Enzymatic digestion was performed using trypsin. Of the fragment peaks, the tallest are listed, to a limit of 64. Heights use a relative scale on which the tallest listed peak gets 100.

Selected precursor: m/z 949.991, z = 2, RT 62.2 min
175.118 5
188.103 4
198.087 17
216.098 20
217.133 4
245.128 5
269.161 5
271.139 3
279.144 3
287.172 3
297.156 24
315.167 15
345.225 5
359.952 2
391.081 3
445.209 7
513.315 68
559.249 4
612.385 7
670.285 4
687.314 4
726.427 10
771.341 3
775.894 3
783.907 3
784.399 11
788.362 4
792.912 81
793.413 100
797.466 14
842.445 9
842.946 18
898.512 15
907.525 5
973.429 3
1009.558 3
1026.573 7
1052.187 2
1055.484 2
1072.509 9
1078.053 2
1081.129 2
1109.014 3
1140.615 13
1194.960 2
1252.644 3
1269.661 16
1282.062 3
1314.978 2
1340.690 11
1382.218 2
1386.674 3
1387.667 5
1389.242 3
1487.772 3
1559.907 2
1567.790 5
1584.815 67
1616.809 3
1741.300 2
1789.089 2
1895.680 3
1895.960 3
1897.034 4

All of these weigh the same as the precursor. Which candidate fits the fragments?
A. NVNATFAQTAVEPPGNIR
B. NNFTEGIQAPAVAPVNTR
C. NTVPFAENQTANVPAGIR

Candidate C. b and y ions that find a matching peak: 2 for A, 2 for B and 18 for C.

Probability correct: 0.99
What each peak is:
175.118,y1+
188.103,a2+
198.087,b2-H2O+
216.098,b2+
217.133,PF-CO internal
245.128,PF internal
287.172,a3+
297.156,b3-H2O+
315.167,b3+
345.225,y3+
445.209,PFAE internal
513.315,y5+
559.249,PFAEN internal
612.385,y6+
687.314,PFAENQ internal
726.427,y7+
783.907,y15-H2O++
784.399,y15-NH3++
792.912,y15++
793.413,y15++ isotope
797.466,y8+
842.445,y16++
898.512,y9+
1026.573,y10+
1140.615,y11+
1269.661,y12+
1340.690,y13+
1386.674,b13+
1487.772,y14+
1567.790,y15-NH3+
1584.815,y15+